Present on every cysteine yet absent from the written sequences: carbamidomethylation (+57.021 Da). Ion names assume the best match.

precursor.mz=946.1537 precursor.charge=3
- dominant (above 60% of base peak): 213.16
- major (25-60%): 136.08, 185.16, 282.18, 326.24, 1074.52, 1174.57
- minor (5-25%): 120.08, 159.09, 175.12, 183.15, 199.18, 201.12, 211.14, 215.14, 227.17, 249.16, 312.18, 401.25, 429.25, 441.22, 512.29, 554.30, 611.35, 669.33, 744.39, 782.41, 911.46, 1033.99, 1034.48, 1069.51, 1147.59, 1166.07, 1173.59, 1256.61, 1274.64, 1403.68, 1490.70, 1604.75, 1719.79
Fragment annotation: 120.08 (imm F); 136.08 (imm Y); 175.12 (y1); 183.15 (int(PL-CO)); 185.16 (a2); 199.18 (int(LI-CO)); 201.12 (int(TV)); 211.14 (int(PL)); 213.16 (b2); 227.17 (int(LI)); 282.18 (int(PLA)); 312.18 (y2); 326.24 (b3); 429.25 (int(PLAF)); 441.22 (y3); 554.30 (y4); 669.33 (y5); 782.41 (y6); 911.46 (y7); 1033.99 (y17 2+); 1069.51 (y18 2+); 1074.52 (y8); 1166.07 (y20-NH3 2+); 1173.59 (y9); 1174.57 (y20 2+); 1274.64 (y10); 1403.68 (y11); 1490.70 (y12); 1604.75 (y13); 1719.79 (y14)
Putative peptide: VLIYPLAFTVDNSETVYELDIEHR 0.99
Calculated mass: 2835.4331 Da
Backbone bonds with an ion: 19 of 23
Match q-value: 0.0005
Precursor neutral mass: 2835.439 Da

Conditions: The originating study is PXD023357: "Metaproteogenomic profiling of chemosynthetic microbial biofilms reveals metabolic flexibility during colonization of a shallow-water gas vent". The proteins had been digested by trypsin.